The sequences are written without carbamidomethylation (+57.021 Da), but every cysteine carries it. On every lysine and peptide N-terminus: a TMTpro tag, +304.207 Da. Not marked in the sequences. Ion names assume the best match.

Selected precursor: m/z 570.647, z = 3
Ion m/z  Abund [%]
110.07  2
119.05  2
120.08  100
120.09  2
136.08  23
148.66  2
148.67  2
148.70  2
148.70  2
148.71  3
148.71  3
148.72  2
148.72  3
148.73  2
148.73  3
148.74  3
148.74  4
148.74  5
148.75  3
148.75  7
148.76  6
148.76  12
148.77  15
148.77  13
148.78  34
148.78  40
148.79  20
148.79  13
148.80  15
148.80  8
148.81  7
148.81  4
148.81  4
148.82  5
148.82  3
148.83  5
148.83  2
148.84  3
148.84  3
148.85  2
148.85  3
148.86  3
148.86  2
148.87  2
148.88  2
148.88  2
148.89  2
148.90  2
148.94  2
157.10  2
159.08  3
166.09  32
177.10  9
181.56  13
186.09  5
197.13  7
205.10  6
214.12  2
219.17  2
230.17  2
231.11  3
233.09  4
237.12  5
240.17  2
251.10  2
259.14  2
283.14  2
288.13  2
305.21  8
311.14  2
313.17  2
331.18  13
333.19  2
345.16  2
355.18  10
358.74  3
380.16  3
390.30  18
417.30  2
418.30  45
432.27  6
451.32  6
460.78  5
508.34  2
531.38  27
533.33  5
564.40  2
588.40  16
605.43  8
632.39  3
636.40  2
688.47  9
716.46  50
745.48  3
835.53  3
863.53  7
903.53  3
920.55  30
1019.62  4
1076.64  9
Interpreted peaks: 166.09: y1; 237.12: y2; 418.30: b1; 531.38: b2; 588.40: b3; 716.46: b4; 863.53: b5; 920.55: b6; 1019.62: b7; 1076.64: b8; 903.53: b6-NH3; 390.30: a1; 688.47: a4; 835.53: a5; 157.10: internal-GV; 159.08: internal-SA; 177.10: internal-FG-CO; 186.09: internal-GQ; 205.10: internal-FG; 214.12: internal-GVG; 233.09: internal-YS-H2O; 251.10: internal-YS; 283.14: internal-FY-CO; 311.14: internal-FY; 120.08: imm(F); 136.08: imm(Y); 305.21: tag ion
Candidate sequences:
#1 IIGQFGVGFYSAF	tentative, 50%
#2 LIGQFGVGFYSAF	tentative, 50%

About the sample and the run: Material from Homo sapiens was analysed. Sample conditions: strain: HEK293T; material: cell lysate; extract: DBIA-labelled cysteine peptides, streptavidin enrichment. Digested with trypsin. The fragmentation method was HCD, and the measurements were made on Orbitrap Eclipse.